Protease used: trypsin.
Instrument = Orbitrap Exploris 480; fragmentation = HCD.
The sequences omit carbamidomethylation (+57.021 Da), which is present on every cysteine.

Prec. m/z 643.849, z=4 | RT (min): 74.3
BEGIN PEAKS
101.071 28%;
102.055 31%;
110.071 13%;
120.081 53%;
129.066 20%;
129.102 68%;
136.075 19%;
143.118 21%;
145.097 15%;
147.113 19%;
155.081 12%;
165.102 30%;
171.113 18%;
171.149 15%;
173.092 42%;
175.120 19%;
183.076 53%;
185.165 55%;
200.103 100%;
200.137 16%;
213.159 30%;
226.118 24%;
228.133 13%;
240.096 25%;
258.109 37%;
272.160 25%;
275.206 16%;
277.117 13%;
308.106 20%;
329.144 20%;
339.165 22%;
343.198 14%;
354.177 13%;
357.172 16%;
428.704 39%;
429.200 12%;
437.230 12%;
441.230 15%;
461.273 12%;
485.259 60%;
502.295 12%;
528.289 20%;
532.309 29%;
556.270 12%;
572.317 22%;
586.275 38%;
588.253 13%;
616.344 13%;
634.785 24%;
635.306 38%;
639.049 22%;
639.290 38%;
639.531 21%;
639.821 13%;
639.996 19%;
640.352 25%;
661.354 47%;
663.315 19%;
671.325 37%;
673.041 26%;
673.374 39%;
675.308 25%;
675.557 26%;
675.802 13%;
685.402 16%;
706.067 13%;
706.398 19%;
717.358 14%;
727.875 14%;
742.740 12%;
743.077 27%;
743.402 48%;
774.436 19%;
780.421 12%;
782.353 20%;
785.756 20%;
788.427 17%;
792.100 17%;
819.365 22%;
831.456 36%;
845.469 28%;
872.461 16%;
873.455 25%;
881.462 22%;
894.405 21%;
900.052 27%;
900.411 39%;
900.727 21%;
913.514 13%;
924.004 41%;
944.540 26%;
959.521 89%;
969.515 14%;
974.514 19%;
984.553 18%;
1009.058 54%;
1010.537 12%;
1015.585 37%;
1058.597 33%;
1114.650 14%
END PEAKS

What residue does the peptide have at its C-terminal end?
K = lysine.

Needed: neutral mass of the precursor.
With 1.00728 as the proton mass, (m/z − 1.00728) × 4 = 2571.367 Da.

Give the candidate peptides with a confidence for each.
AQEQVVAGTLHHLTLEAIEAGEKK [firm]

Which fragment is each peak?
b2+ (200.103) | y18++ (959.521) | y1-H2O+ (129.102) | y19++ (1009.058) | b2-NH3+ (183.076) | b14++ (743.402) | y6+ (661.354) | y17++ (924.004) | y19+++ isotope (673.374) | int(EAG) (258.109) | y20++ (1058.597) | immonium E (102.055) | y5+ (532.309) | y8+ (845.469) | immonium Q (101.071) | y19+++ (673.041) | int(GTL) (272.160) | int(EAG-H2O) (240.096) | b3+ (329.144) | y7+ (774.436) | y20+++ isotope (706.398) | y9+ (974.514) | y1+ (147.113) | y14++ (788.427) | y2+ (275.206) | int(AGTL) (343.198) | immonium H (110.071) | int(VAG) (228.133) | y17+++ (616.344) | y20+++ (706.067) | y4+ (461.273) | b5+ (556.270)

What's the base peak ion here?
The identity of the m/z 200.103 peak is b2+: the first 2 residues (AQ), charge 1+.

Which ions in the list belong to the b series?
b2, b3, b5 and b14.

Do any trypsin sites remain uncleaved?
Cleavage did not occur after K23; the total is 1.

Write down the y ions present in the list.
y1, y2, y4, y5, y6, y7, y8, y9, y14, y17, y18, y19 and y20.